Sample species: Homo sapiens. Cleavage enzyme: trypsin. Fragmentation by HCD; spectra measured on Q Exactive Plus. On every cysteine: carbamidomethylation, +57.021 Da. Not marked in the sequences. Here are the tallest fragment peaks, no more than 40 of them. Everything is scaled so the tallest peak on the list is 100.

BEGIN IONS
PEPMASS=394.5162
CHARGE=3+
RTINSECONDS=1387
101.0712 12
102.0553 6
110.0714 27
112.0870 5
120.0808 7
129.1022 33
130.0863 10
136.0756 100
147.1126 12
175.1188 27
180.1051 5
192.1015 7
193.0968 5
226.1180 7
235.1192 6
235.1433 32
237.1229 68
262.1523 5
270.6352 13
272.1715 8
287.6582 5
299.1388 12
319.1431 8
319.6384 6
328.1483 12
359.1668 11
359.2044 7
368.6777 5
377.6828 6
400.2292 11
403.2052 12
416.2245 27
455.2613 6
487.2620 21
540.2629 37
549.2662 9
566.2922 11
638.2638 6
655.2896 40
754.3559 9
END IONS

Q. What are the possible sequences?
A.
1. TYYVN[+0.9840]HNNR | 0.99

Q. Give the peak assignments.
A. 175.1188 = y1; 403.2052 = y3; 540.2629 = y4; 270.6352 = y4²⁺; 655.2896 = y5; 328.1483 = y5²⁺; 754.3559 = y6; 377.6828 = y6²⁺; 638.2638 = y5-NH3; 319.6384 = y5-NH3²⁺; 237.1229 = a2; 110.0714 = immonium H; 112.0870 = immonium R-NH3; 136.0756 = immonium Y

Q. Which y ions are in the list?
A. y1, y3, y4, y5 and y6.

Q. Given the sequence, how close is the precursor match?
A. The deviation from the calculated m/z of 394.5160 is +0.5 ppm.

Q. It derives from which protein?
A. E3 ubiquitin-protein ligase NEDD4-like (NEDD4L, Q96PU5), residues 209 to 217.

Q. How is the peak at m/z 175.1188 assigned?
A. At m/z 175.1188 the ion is y1, which denotes the last residue (R), charge 1+.